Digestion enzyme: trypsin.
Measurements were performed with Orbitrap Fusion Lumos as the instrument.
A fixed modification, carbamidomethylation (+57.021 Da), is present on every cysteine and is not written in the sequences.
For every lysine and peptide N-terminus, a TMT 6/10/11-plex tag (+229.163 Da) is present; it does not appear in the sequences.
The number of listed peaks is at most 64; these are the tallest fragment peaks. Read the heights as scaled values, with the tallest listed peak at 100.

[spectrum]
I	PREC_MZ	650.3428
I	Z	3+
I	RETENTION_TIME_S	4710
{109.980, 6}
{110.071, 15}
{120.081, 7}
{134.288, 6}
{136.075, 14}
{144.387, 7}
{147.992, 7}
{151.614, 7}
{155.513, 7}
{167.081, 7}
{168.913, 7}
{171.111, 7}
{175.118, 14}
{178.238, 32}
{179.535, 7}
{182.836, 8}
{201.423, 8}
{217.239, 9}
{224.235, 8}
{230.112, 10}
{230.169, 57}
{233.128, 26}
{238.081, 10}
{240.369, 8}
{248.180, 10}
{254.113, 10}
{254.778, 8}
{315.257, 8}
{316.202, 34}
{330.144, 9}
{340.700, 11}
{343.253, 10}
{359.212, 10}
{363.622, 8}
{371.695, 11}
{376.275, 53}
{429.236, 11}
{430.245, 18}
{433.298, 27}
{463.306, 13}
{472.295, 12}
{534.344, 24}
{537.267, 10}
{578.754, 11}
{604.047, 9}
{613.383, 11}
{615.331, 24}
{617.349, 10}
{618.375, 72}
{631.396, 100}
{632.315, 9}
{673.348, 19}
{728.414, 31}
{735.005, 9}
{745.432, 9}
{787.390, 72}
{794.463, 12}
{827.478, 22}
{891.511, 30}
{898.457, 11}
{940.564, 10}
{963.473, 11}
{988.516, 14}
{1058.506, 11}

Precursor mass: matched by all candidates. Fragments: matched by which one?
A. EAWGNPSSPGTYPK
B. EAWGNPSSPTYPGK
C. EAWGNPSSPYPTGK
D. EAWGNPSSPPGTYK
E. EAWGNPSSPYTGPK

Option: C; peptide: EAWGNPSSPYPTGK.

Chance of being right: 0.99
Fragment annotation:
- 376.275: y1 +K
- 433.298: y2 +G
- 534.344: y3 +T
- 631.396: y4 +P
- 316.202: y4 2+
- 794.463: y5 +Y
- 891.511: y6 +P
- 359.212: b1 +E
- 430.245: b2 +A
- 673.348: b4 +WG
- 787.390: b5 +N
- 1058.506: b8 +PSS
- 613.383: y4-H2O
- 136.075: immonium Y
- 230.169: cleaved tag